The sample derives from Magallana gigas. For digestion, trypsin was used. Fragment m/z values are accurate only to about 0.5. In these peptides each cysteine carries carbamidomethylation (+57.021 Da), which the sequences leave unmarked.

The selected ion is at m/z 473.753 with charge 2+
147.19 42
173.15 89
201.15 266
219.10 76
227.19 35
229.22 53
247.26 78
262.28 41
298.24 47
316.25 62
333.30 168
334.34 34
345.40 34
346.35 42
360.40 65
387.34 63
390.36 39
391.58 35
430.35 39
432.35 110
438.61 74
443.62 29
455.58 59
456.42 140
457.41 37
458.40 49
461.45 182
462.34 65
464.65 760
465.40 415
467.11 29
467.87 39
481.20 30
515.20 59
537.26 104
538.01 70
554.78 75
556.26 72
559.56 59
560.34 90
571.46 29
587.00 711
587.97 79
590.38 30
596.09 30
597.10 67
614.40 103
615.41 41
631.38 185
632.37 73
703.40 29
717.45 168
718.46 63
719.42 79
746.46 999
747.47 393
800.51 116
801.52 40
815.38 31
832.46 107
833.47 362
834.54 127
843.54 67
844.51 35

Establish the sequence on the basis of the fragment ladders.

For precursor m/z 473.753 and charge 2+: neutral mass 945.491 Da.

y ions, from the C-terminus, starting at water plus a proton (19.018):
y1 147.19: +128.17 = K/Q
y2 333.30: +186.11 = W
y3 432.35: +99.05 = V
y4 560.34: +127.99 = K/Q
y5 631.38: +71.04 = A
y6 746.46: +115.08 = D
y7 833.47: +87.01 = S
Going from the last y ion to the whole peptide (MH+): 113.03 = L/I

Take a proton (1.007) as the start and read the b series from the N-terminus:
b2 201.15: +200.14 = maybe A + E, or L/I + S, or T + V; order not shown
b(n) 387.34: +186.19 = maybe W, or A + D, or E + G, or S + V; order not shown
b(n) 614.40: +227.06 = maybe A + R, or K/Q + V, or L/I + N; order not shown
b(n) 800.51: +186.11 = W
Last b -> MH+ - H2O (whole peptide): 127.98 = K/Q

Calculated mass 945.492 Da; matched peptide LSDAQVWK. Note that the steps do not separate L from I or K from Q.

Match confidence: 99%
Labelled peaks: y1 = 147.19; y2 = 333.30; y3 = 432.35; y4 = 560.34; y5 = 631.38; y6 = 746.46; y7 = 833.47; b2 = 201.15; b4 = 387.34; b6 = 614.40; b7 = 800.51; y7-H2O = 815.38; b3-H2O = 298.24; a2 = 173.15; parent-H2O++ = 464.65; b6 isotope = 615.41; y5 isotope = 632.37; y6 isotope = 747.47; b7 isotope = 801.52; y7 isotope = 834.54